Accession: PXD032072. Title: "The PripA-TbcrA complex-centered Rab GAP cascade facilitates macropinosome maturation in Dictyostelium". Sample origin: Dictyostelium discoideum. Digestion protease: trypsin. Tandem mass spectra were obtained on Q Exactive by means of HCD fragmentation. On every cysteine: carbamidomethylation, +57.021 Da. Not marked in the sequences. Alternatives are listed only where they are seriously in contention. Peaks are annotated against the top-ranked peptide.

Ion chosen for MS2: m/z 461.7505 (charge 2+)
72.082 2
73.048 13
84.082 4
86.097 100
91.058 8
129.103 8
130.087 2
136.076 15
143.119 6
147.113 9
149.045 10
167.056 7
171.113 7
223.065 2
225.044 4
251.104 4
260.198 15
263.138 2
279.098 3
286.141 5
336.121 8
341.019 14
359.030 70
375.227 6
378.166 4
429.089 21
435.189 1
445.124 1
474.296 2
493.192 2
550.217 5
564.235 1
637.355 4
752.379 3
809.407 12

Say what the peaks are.
147.113 y1 +K, 260.198 y2 +I, 375.227 y3 +D, 474.296 y4 +V, 637.355 y5 +Y, 752.379 y6 +D, 809.407 y7 +G, 171.113 b2 +LG, 286.141 b3 +D, 129.103 y1-H2O, 130.087 y1-NH3, 143.119 a2, 251.104 internal DY-CO, 263.138 internal YV, 279.098 internal DY, 336.121 internal GDY, 378.166 internal DYV, 435.189 internal GDYV, 493.192 internal DYVD, 72.082 Imm-V, 84.082 Imm-K-NH3, 86.097 Imm-L/I, 136.076 Imm-Y

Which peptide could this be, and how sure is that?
{"LGDYVDIK": "99%"}

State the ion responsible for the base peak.
m/z 86.097 is labelled Imm-L/I, which refers to the immonium ion of leucine or isoleucine.

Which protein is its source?
Large ribosomal subunit protein eL21 (rpl21, Q54X53), residues 36 to 43.